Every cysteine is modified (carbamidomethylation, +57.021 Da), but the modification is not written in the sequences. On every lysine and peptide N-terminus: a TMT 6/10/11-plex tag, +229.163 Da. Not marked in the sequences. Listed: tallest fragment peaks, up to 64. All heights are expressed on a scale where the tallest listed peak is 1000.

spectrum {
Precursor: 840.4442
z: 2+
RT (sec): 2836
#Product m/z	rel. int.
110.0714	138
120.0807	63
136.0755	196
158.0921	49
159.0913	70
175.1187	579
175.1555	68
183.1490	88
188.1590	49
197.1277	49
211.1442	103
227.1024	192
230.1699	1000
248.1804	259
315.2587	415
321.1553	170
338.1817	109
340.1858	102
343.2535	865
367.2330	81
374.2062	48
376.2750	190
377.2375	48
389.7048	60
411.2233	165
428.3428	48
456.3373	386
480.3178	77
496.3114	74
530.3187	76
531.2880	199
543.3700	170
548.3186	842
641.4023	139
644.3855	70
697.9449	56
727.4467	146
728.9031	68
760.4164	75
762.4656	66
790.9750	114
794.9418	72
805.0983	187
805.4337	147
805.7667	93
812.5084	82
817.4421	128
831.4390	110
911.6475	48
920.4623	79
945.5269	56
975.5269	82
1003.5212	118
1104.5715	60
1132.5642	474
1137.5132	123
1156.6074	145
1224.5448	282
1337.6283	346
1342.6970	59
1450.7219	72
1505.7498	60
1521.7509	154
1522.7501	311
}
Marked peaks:
175.1187: y1+
338.1817: y2+
548.3186: y4+
920.4623: y7+
1137.5132: y9+
1224.5448: y10+
1337.6283: y11+
343.2535: b1+
456.3373: b2+
543.3700: b3+
760.4164: b5+
817.4421: b6+
1003.5212: b7+
1132.5642: b8+
1342.6970: b10+
158.0921: y1-NH3+
321.1553: y2-NH3+
531.2880: y4-NH3+
315.2587: a1+
428.3428: a2+
975.5269: a7+
1104.5715: a8+
831.4390: precursor-H2O++
183.1490: internal PL-CO
211.1442: internal PL
227.1024: internal EP
340.1858: internal EPL
374.2062: internal PLY
136.0755: immonium Y
159.0913: immonium W
230.1699: whole tag
Call: ILSGCGWEPLYR (confidence 0.99)
Modifications: only the fixed ones
Calculated monoisotopic mass: 1678.8704 Da
Share of listed intensity explained: 69%
Termini: one end was not made by the enzyme
Residues whose order the peaks leave open: G4-C5, P9-L10

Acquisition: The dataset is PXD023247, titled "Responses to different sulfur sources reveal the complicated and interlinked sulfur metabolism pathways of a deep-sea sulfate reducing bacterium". The sample analysed here came from Oceanidesulfovibrio marinus. Recorded for this sample: run type: fraction series; strain: CS1; material: cells. Proteins were proteolysed with trypsin. Measured on Q Exactive Plus (HCD).